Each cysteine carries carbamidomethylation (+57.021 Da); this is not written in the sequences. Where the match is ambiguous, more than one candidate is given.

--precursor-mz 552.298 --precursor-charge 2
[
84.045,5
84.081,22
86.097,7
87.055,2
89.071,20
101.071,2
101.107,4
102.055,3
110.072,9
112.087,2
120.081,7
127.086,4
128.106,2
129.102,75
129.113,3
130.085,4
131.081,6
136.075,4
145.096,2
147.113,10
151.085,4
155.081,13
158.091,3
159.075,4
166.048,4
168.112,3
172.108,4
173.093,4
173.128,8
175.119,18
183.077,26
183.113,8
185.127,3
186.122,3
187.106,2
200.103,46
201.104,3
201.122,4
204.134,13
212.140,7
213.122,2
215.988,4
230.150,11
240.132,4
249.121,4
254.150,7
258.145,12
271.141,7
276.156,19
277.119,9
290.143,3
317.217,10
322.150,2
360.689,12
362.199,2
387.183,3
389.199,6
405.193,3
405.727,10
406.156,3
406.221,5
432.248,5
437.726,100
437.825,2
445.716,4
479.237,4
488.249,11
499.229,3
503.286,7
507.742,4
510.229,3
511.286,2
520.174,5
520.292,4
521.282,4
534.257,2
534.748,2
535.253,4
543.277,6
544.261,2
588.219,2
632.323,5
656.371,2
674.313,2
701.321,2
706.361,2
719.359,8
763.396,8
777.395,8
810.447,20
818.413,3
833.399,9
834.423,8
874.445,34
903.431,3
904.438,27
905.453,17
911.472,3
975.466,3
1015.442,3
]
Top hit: KTPGPLM(+15.99)TSR
ID confidence: very high, 99%
Modifications: oxidation on M7
Calculated mass: 1102.5805 Da
Bonds covered: 6 of 9
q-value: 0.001
Protein: Potassium channel tetramerisation-type BTB domain-containing protein (Esi_0004_0222, D8LMI2)
Species: Ectocarpus siliculosus
Matched peaks:
84.081  imm. K-NH3
86.097  imm. L/I
101.107  a1
112.087  imm. R-NH3
129.113  imm. R
158.091  y1-NH3
175.119  y1
212.140  b2-H2O
213.122  b2-NH3
230.150  b2
360.689  y6^2
362.199  b7-H2O^2
389.199  y7^2
405.727  y8-CH4SO^2
437.726  y8^2
488.249  y9^2
510.229  y4
656.371  y6-CH4SO
777.395  y7
810.447  y8-CH4SO
874.445  y8
911.472  b9-H2O

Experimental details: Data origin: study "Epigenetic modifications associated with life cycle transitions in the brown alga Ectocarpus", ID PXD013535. Organism: Ectocarpus siliculosus. Sample conditions: strain: Ec32; material: histones from isolated nuclei; extract: acid-extracted histones, SDS-PAGE gel band, protease digest. Peptides were produced with trypsin as the protease. Instrument = Q Exactive HF-X; fragmentation = HCD.